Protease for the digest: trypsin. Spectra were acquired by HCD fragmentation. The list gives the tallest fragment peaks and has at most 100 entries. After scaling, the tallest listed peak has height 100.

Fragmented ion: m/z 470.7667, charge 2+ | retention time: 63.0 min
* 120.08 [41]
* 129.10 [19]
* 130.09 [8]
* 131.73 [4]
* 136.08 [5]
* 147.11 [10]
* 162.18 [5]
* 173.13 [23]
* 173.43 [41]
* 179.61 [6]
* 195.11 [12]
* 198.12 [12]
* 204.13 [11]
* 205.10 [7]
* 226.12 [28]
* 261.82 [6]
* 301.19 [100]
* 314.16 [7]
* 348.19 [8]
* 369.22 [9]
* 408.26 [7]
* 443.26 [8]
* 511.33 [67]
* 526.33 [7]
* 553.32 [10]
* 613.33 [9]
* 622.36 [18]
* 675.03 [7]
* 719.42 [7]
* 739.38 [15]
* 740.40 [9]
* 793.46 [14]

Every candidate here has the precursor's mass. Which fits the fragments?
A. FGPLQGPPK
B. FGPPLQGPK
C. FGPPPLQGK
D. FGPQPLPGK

FGPQPLPGK, listed as D. The matched b and y ions number 3 for A, 4 for B, 4 for C and 6 for D.

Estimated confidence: confident
Ions assigned: 120.08 (F immonium), 129.10 (y1-H2O), 130.09 (y1-NH3), 147.11 (y1), 198.12 (int PQ-CO), 204.13 (y2), 205.10 (b2), 226.12 (int PQ), 301.19 (y3), 511.33 (y5), 793.46 (y8)